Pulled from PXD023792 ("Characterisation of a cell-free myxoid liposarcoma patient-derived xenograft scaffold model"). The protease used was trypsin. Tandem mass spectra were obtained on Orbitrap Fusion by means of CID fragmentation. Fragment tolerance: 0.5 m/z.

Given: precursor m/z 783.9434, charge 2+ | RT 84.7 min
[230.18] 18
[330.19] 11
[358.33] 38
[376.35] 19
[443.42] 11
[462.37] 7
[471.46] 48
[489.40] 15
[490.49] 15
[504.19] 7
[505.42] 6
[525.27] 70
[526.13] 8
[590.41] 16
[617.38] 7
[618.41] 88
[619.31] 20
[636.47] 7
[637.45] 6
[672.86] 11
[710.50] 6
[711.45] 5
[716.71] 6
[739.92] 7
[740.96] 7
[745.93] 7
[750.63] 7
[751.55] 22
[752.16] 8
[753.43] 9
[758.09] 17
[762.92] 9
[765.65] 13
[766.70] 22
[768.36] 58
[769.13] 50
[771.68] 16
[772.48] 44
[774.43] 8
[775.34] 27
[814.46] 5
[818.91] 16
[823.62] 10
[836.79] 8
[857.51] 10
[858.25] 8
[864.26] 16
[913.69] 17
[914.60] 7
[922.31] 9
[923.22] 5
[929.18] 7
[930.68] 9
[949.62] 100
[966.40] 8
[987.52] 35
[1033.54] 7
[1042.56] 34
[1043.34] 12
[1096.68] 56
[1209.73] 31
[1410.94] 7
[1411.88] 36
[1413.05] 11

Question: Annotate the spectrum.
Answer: 376.35 (y1 +K[TMT6plex]), 525.27 (y2 +C[Methylthio]), 753.43 (y4 +LD), 949.62 (y6 +PV), 1096.68 (y7 +F), 1209.73 (y8 +I), 358.33 (b1 +[TMT6plex]-Q), 471.46 (b2 +I), 618.41 (b3 +F), 814.46 (b5 +PV), 1042.56 (b7 +LD), 330.19 (a1), 443.42 (a2), 590.41 (a3), 775.34 (precursor-H2O 2+), 526.13 (y2 isotope), 619.31 (b3 isotope)

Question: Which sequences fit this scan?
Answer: [TMT6plex]-QIFPVLDC[Methylthio]K[TMT6plex]
Confidence in the match: 0.99
Also possible: none close

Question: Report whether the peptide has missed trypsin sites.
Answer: No missed cleavages.

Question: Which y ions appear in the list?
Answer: y1, y2, y4, y6, y7 and y8.

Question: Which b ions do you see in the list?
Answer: b1, b2, b3, b5 and b7.